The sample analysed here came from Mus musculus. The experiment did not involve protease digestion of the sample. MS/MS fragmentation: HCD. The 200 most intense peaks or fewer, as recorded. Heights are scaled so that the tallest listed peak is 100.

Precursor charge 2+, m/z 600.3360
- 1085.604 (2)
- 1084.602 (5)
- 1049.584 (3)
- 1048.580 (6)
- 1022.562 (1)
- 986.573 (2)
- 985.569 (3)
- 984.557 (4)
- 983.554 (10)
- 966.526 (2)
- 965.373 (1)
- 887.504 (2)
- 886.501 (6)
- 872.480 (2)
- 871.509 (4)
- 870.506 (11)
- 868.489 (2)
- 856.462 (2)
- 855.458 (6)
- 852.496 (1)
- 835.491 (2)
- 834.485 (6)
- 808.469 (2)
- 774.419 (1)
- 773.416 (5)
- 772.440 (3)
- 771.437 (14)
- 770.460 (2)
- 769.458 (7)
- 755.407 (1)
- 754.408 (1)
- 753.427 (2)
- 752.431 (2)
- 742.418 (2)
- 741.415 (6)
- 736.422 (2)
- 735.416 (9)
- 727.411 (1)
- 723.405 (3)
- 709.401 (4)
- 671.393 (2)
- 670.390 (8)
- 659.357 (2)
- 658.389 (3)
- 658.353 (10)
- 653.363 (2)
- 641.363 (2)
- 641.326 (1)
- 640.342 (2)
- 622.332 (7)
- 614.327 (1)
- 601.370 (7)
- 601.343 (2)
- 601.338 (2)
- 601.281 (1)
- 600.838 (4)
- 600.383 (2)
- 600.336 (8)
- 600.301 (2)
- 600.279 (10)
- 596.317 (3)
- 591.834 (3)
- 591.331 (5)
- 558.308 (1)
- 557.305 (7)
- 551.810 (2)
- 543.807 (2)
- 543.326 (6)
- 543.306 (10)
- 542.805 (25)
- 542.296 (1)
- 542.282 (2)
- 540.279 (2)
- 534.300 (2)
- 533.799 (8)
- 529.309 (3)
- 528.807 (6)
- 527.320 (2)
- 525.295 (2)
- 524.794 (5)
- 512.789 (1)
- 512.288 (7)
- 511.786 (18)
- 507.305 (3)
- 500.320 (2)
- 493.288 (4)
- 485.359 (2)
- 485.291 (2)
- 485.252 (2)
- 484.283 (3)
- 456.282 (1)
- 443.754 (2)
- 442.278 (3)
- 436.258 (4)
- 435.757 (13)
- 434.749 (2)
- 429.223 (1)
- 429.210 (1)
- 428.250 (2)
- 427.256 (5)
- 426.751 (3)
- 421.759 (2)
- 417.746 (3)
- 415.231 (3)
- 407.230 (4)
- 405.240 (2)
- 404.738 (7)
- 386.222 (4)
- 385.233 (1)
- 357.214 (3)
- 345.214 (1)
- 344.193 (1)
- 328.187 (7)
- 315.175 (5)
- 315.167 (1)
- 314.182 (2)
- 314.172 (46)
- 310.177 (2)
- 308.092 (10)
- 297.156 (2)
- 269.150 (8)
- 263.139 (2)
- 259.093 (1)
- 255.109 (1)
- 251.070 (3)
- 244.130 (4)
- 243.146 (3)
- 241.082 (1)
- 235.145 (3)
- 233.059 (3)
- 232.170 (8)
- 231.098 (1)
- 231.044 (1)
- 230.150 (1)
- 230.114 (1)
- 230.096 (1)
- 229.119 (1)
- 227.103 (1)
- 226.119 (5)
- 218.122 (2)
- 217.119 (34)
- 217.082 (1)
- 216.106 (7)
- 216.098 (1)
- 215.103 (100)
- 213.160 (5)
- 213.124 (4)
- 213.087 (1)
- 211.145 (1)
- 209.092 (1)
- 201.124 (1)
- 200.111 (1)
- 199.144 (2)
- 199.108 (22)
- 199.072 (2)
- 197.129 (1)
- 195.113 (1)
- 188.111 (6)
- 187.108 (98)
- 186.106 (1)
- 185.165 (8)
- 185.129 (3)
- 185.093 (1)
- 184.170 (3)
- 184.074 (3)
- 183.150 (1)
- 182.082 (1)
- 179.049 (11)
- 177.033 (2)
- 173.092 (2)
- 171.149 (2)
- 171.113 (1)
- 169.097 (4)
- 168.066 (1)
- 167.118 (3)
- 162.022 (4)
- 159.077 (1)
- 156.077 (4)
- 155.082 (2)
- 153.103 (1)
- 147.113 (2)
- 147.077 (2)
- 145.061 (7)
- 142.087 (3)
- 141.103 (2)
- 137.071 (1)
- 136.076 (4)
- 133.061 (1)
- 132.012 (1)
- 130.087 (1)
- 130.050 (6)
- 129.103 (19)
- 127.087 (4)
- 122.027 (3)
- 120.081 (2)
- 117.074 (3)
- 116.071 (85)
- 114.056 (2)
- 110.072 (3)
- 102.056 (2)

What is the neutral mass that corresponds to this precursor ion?
1198.657 Da, from (m/z − 1.00728) × 2.

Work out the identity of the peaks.
b2 215.10; a2 187.11; y1 116.07; b3 314.17; y2 217.12; b10(2+) 542.81; y2-H2O 199.11; b9 983.55; b10(2+)+i 543.31; int. VL-CO 185.17; precursor(2+) 600.34; b10-H2O(2+) 533.80; b2+i 216.11; y3-NH3 328.19; y8 886.50; a2+i 188.11; b8 855.46; b7 741.42; int. VL 213.16; b10 1084.60; precursor-H2O(2+) 591.33; y7 773.42; b4 427.26; b3+i 315.18; int. DK 244.13; y9(2+) 493.29; b9+i 984.56; precursor(2+)+i 600.84; b9+2i 985.57; b7-H2O 723.41; int. KANK 442.28; y6 658.39; y9-H2O(2+) 484.28; int. ANKT 415.23; y1+i 117.07; precursor-H2O(2+)+i 591.83; int. LDK 357.21; int. NK 243.15; b10+i 1085.60; y2+i 218.12; int. KAN 314.18; y6-NH3 641.36; b9-NH3 966.53; b10-H2O(2+)+i 534.30; y8+i 887.50; b10(2+)+2i 543.81; int. LDKA 428.25; precursor(2+)+2i 601.34; y8(2+) 443.75; b8+i 856.46; precursor(2+)+2i 601.34; y8-H2O(2+) 434.75; int. VV-CO 171.15; y8-H2O 868.49; int. VV 199.14; b9+3i 986.57; b7+i 742.42; b5 542.28; int. NKT 344.19; y7-H2O 755.41; int. KT 230.15; int. LD-CO 201.12; int. LD 229.12; y2-H2O+i 200.11; y7+i 774.42; y3 345.21; int. DKAN 429.21; int. VLDK 456.28; int. DKA 315.17

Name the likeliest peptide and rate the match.
1. DVVLDKANKTP (confidence 99%)

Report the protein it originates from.
Eukaryotic translation initiation factor 4 gamma 1 (Eif4g1, Q6NZJ6), residues 642 to 652.

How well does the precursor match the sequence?
Calculated m/z 600.3352 implies an error of +1.4 ppm.

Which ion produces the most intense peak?
m/z 215.103, ion b2, the first 2 residues (DV), charge 1+.

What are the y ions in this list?
y1, y2, y3, y6, y7, y8 and y9.